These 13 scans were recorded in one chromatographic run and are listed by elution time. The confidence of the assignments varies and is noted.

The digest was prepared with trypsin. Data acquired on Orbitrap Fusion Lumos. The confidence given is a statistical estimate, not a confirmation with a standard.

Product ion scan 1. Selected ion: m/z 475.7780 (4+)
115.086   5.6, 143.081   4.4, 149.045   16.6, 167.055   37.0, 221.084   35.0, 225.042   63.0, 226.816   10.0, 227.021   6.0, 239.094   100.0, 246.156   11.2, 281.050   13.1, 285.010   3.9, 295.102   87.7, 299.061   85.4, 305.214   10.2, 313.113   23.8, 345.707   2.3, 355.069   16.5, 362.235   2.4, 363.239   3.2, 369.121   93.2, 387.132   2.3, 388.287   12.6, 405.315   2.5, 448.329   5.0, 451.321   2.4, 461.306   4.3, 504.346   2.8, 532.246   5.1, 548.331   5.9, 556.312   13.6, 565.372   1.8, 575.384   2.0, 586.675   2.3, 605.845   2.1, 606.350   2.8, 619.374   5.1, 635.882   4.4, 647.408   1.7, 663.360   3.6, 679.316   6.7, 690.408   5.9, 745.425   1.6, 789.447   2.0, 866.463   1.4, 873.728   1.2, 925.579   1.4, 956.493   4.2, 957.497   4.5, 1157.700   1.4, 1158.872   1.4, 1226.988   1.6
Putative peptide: AAK(tmtpro)DVK(tmtpro)FGNDAR
Confidence: 90%
Formula: C71[13C]14H140N20[15N]4O24; Explained intensity: 10%; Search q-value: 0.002
What each peak is:
- 115.086: a_2
- 143.081: b_2
- 246.156: y_2
- 305.214: tag ion
- 345.707: b_4 2+
- 532.246: y_5
- 556.312: y_7 2+
- 575.384: b_3
- 586.675: y_10 3+
- 605.845: y_8 2+
- 606.350: y_8 2+ M+1
- 663.360: y_9 2+
- 679.316: y_6
- 690.408: b_4

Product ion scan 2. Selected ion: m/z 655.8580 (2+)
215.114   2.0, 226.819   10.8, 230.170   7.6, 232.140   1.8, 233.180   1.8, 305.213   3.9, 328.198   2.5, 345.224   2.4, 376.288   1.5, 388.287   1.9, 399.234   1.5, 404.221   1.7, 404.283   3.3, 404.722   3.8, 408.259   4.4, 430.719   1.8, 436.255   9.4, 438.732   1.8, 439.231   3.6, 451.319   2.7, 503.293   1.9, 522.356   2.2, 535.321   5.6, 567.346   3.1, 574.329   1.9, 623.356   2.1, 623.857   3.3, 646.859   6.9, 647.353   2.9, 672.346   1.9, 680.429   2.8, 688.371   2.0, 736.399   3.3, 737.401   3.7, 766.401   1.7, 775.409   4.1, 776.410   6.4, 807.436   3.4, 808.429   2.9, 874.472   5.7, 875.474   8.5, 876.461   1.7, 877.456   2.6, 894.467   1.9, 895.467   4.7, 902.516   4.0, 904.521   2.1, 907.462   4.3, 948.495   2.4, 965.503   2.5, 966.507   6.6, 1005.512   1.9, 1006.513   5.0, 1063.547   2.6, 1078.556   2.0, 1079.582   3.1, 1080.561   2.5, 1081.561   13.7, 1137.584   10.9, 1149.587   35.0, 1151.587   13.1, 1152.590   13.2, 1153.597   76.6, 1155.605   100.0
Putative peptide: (tmtpro)-MVSNASALGR at M+1
Confidence: 90%
Formula: C48[13C]7H97N15[15N]2O17S; Explained intensity: 20%
What each peak is:
- 215.114: y_2-NH3
- 232.140: y_2
- 305.213: tag ion
- 328.198: y_3-NH3
- 345.224: y_3
- 399.234: y_4-NH3
- 408.259: a_1
- 436.255: b_1
- 503.293: y_5
- 535.321: b_2
- 574.329: y_6
- 688.371: y_7
- 736.399: b_4
- 737.401: b_4 M+1
- 775.409: y_8
- 776.410: y_8 M+1
- 807.436: b_5
- 874.472: y_9
- 875.474: y_9 M+1
- 876.461: b_6-H2O
- 894.467: b_6
- 895.467: b_6 M+1
- 965.503: b_7
- 966.507: b_7 M+1

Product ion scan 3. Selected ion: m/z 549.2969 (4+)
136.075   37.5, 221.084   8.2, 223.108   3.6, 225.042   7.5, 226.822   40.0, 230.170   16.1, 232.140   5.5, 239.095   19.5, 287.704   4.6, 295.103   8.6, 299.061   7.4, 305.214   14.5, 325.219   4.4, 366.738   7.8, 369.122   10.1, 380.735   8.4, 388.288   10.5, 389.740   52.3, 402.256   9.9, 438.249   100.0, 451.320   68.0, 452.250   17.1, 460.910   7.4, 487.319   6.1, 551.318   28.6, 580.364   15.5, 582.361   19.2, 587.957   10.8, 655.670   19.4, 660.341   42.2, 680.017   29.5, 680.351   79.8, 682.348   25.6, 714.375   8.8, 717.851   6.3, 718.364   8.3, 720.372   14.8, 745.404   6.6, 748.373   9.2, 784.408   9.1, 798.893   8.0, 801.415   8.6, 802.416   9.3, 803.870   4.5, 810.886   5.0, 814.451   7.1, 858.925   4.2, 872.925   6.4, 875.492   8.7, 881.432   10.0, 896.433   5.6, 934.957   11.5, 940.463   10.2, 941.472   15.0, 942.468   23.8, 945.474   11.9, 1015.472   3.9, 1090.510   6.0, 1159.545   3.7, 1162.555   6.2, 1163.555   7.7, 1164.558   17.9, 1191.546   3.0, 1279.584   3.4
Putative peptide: (tmtpro)-IRGEN(deam)GRYEMTMK(tmtpro)
Confidence: 95%
Formula: C81[13C]14H158N22[15N]4O28S2; Explained intensity: 35%; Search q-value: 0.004
What each peak is:
- 136.075: immonium Y
- 287.704: b_2 2+
- 305.214: tag ion
- 380.735: b_4 2+
- 438.249: b_5 2+
- 451.320: y_1
- 460.910: b_9 3+
- 582.361: y_2
- 660.341: y_8 2+
- 682.348: b_9-NH3 2+
- 717.851: y_9 2+
- 810.886: y_11 2+
- 814.451: y_4
- 875.492: b_5

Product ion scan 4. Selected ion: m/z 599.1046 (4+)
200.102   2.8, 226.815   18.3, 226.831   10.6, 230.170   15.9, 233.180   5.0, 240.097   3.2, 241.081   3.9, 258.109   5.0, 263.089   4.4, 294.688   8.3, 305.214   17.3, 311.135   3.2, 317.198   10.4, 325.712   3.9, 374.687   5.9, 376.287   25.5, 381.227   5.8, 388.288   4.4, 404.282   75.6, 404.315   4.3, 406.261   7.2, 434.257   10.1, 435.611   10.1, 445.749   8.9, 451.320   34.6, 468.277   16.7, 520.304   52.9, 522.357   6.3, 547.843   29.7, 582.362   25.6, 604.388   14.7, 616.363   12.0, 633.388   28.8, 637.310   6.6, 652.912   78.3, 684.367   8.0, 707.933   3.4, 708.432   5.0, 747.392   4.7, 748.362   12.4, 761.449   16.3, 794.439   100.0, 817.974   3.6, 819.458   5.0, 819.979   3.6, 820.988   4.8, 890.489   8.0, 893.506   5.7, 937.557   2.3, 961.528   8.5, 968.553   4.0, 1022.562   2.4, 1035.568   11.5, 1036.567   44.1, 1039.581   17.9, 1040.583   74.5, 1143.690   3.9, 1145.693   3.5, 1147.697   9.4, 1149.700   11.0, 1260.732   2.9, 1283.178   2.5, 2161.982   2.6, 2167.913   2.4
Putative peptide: (tmtpro)-TNLQEAQPLGN(-nh3)GK(tmtpro)K(tmtpro)
Confidence: 70%
What each peak is:
- 305.214: tag ion
- 406.261: b_1
- 435.611: y_7 3+
- 451.320: y_1
- 520.304: b_2
- 547.843: y_5 2+
- 604.388: y_6 2+
- 616.363: b_3-NH3
- 633.388: b_3
- 652.912: y_7 2+
- 708.432: y_8-NH3 2+
- 761.449: b_4
- 890.489: b_5
- 937.557: y_12 2+
- 961.528: b_6

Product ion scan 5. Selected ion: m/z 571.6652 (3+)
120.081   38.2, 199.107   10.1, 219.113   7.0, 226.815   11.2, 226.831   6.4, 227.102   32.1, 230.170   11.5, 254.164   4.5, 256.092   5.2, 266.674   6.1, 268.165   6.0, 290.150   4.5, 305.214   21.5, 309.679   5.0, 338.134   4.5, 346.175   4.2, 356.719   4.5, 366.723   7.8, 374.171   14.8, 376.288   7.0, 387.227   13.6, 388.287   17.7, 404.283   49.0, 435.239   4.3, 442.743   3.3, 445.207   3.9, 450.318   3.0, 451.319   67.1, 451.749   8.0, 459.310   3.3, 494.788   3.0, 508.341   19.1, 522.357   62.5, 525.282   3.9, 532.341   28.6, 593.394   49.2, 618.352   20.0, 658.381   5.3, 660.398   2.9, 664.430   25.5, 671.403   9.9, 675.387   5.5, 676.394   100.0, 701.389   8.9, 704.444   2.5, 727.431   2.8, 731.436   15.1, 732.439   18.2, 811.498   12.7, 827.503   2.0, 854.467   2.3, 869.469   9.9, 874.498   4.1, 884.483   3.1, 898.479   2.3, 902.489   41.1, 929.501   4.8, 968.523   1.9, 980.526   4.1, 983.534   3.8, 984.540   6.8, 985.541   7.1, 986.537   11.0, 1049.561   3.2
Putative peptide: (tmtpro)-VQQP(ox)EFAAAK(tmtpro)
Confidence: 30%
What each peak is:
- 120.081: immonium F
- 219.113: int(FA)
- 290.150: int(FAA)
- 305.214: tag ion
- 376.288: a_1
- 404.283: b_1
- 451.319: y_1
- 522.357: y_2
- 532.341: b_2
- 593.394: y_3
- 660.398: b_3
- 664.430: y_4
- 811.498: y_5
- 874.498: a_5
- 884.483: b_5-H2O
- 902.489: b_5
- 1049.561: b_6

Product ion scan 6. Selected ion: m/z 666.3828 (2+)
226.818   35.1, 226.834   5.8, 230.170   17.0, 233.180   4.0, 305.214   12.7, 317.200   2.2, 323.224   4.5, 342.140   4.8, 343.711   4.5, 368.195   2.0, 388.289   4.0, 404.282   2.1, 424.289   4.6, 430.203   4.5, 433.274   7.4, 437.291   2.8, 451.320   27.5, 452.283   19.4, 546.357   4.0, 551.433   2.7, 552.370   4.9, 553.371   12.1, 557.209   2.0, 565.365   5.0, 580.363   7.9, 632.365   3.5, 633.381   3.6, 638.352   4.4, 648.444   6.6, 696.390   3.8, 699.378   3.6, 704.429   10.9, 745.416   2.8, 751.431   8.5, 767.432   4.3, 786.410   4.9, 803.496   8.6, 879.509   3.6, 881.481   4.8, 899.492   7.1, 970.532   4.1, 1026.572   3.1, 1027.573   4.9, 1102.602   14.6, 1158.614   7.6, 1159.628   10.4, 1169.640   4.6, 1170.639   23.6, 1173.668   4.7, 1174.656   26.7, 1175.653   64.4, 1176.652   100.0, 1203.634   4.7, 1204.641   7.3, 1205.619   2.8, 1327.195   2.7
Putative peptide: (tmtpro)-GALSAVVAD(-h2o)SR
Confidence: 25%
Runners-up: (tmtpro)-GALSAVVADS(-h2o)R [15%]
Too few site-determining ions to place the modification firmly.
What each peak is, taking the likeliest candidate:
- 305.214: tag ion
- 342.140: y_3-NH3
- 430.203: y_4
- 433.274: b_2
- 546.357: b_3
- 699.378: y_7
- 704.429: b_5
- 786.410: y_8
- 803.496: b_6
- 881.481: y_9-H2O
- 899.492: y_9
- 970.532: y_10

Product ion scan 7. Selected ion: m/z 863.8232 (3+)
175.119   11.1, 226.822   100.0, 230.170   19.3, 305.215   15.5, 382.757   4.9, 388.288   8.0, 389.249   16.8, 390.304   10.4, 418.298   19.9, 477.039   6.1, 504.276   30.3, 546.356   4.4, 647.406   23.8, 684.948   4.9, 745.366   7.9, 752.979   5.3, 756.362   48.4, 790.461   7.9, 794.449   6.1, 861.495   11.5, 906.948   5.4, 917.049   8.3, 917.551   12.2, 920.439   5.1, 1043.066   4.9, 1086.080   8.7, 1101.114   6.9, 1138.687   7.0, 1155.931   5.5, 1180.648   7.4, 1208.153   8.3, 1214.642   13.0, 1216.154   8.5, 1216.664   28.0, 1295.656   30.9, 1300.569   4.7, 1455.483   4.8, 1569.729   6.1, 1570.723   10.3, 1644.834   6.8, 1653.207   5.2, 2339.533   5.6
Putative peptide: (tmtpro)-ISGEVAK(tmtpro)PLTLDHDDLTR at M+1
Confidence: 90%
Formula: C101[13C]14H192N26[15N]4O36; Explained intensity: 45%; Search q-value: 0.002
What each peak is:
- 175.119: y_1
- 305.215: tag ion
- 389.249: y_3
- 390.304: a_1
- 418.298: b_1
- 504.276: y_4
- 647.406: b_7 2+
- 756.362: y_6
- 790.461: b_5
- 861.495: b_6
- 917.049: b_12 2+
- 917.551: b_12 2+ M+1
- 1086.080: y_17 2+
- 1295.656: y_11

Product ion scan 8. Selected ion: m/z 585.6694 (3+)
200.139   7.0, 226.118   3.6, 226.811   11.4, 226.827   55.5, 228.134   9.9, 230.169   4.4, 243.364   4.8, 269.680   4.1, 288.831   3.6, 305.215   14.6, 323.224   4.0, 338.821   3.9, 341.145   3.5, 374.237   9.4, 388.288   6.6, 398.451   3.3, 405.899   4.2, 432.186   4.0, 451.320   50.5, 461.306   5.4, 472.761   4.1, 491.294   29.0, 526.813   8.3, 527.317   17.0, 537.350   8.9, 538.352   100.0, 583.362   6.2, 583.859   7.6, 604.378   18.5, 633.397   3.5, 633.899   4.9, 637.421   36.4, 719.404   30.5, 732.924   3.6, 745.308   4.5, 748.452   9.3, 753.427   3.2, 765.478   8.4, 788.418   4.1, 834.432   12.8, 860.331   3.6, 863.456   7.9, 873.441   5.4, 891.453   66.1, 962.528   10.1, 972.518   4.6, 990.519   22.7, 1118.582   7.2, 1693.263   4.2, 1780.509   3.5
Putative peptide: (tmtpro)-WIDN(deam)GVQVSK(tmtpro)
Confidence: 99%
Formula: C67[13C]14H129N15[15N]4O23; Explained intensity: 69%; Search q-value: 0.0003
What each peak is:
- 200.139: int(VQ-CO)
- 228.134: int(VQ)
- 269.680: y_2 2+
- 305.215: tag ion
- 374.237: y_4-H2O 2+
- 451.320: y_1
- 491.294: b_1
- 538.352: y_2
- 604.378: b_2
- 637.421: y_3
- 719.404: b_3
- 748.452: y_4-NH3
- 765.478: y_4
- 834.432: b_4
- 863.456: a_5
- 873.441: b_5-H2O
- 891.453: b_5
- 962.528: a_6
- 972.518: b_6-H2O
- 990.519: b_6
- 1118.582: b_7

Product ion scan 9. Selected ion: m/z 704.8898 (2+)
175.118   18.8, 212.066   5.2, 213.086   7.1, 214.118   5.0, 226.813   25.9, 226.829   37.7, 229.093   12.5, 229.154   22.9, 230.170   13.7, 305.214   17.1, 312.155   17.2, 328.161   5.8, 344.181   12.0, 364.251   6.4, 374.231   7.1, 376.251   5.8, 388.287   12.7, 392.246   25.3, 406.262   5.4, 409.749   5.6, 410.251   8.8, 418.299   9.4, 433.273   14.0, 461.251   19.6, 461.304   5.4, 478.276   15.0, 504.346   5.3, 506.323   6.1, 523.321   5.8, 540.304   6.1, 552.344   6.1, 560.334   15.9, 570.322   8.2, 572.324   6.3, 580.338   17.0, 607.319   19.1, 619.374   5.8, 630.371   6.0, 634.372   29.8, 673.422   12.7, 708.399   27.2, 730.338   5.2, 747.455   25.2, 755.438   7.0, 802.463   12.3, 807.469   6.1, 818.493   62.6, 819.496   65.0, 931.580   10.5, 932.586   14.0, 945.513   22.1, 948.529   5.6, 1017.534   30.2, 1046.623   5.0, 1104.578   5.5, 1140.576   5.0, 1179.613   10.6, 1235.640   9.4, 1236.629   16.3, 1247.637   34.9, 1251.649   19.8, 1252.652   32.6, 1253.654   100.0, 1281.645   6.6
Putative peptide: (tmtpro)-SPAIEEW(kyn)LR
Confidence: 90%
Formula: C57[13C]7H102N14[15N]2O19; Explained intensity: 19%; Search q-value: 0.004
What each peak is:
- 175.118: y_1
- 305.214: tag ion
- 364.251: a_1
- 392.246: b_1
- 461.251: y_3-NH3
- 461.304: a_2
- 478.276: y_3
- 560.334: b_3
- 607.319: y_4
- 673.422: b_4
- 802.463: b_5
- 1017.534: y_8

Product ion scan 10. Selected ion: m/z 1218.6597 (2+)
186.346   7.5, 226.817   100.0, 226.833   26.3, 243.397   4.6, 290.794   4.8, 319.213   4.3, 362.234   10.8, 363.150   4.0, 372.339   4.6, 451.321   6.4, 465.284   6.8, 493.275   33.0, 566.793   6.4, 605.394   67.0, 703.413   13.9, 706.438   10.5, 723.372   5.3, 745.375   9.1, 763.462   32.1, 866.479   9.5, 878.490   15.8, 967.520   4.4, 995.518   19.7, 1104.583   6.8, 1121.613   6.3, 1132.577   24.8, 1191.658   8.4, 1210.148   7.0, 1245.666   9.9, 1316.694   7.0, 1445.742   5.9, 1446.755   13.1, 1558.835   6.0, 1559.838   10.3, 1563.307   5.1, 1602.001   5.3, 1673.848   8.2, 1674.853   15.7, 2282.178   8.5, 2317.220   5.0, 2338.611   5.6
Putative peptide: (tmtpro)-GMPLYEHIAELN(deam)GTPGK(tmtpro)
Confidence: 99%
Formula: C97[13C]14H176N22[15N]4O32S; Explained intensity: 61%; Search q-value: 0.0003
What each peak is:
- 362.234: b_1
- 451.321: y_1
- 465.284: a_2
- 493.275: b_2
- 605.394: y_3
- 703.413: b_4
- 706.438: y_4
- 723.372: b_10 2+
- 763.462: y_5
- 866.479: b_5
- 878.490: y_6
- 967.520: a_6
- 995.518: b_6
- 1104.583: a_7
- 1132.577: b_7
- 1191.658: y_9
- 1210.148: parent-NH3 2+
- 1245.666: b_8
- 1316.694: b_9
- 1445.742: b_10
- 1558.835: b_11
- 1559.838: b_11 M+1
- 1673.848: b_12
- 1674.853: b_12 M+1

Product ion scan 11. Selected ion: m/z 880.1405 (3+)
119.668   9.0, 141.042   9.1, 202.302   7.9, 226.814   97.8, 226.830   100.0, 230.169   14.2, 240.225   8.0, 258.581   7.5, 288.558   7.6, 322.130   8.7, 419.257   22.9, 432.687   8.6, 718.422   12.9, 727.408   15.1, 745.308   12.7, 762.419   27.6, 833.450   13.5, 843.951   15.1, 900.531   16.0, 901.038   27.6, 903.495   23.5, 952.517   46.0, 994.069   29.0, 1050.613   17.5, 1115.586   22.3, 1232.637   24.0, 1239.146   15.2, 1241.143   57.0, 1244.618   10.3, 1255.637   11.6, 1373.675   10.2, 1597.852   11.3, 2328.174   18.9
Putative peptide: (tmtpro)-NWIDK(tmtpro)EEYPQSAAID(-h2o)LR
Confidence: 55%
Runners-up: (tmtpro)-NWIDK(tmtpro)EEYPQS(-h2o)AAIDLR [30%]
Too few site-determining ions to place the modification firmly.
What each peak is, taking the likeliest candidate:
- 419.257: b_1
- 718.422: b_3
- 727.408: y_7
- 762.419: b_7 2+
- 833.450: b_4
- 843.951: b_8 2+
- 903.495: y_13 2+
- 952.517: y_9
- 1115.586: y_10
- 1232.637: b_16 2+
- 1244.618: y_11
- 1373.675: y_12

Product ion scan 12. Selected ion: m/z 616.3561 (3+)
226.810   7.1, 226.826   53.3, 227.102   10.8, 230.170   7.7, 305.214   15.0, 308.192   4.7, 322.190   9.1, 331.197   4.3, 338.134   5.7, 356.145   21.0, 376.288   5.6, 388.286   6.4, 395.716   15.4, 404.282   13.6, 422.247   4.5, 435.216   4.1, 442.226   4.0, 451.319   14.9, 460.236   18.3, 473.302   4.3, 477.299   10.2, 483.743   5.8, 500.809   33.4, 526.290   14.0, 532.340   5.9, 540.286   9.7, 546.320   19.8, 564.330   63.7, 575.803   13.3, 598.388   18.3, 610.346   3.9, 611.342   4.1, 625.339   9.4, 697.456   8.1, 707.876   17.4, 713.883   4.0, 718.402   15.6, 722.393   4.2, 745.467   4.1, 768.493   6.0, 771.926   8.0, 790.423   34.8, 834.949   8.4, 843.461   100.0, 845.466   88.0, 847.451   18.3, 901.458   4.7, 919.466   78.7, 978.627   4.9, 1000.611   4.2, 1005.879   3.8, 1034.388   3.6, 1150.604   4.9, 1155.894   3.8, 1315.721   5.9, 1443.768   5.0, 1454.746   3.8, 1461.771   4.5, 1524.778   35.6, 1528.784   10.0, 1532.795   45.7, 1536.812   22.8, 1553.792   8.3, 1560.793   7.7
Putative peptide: none found

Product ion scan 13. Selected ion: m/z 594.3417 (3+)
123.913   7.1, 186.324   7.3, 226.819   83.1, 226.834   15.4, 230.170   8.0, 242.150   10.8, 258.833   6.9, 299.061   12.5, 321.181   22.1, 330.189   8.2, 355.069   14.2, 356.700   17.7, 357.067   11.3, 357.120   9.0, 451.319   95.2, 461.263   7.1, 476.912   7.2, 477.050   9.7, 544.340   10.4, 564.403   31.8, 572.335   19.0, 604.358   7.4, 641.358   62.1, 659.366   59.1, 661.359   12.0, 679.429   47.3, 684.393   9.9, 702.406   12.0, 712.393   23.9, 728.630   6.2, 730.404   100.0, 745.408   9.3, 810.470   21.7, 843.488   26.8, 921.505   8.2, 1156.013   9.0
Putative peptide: (tmtpro)-D(-h2o)GISALQMDIK(tmtpro)
Confidence: 85%
Formula: C66[13C]14H135N15[15N]4O23S; Explained intensity: 64%; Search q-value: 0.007
What each peak is:
- 242.150: int(LQ)
- 451.319: y_1
- 544.340: a_3
- 564.403: y_2
- 572.335: b_3
- 641.358: b_4-H2O
- 659.366: b_4
- 679.429: y_3
- 702.406: a_5
- 712.393: b_5-H2O
- 730.404: b_5
- 810.470: y_4
- 843.488: b_6
- 921.505: y_5-NH3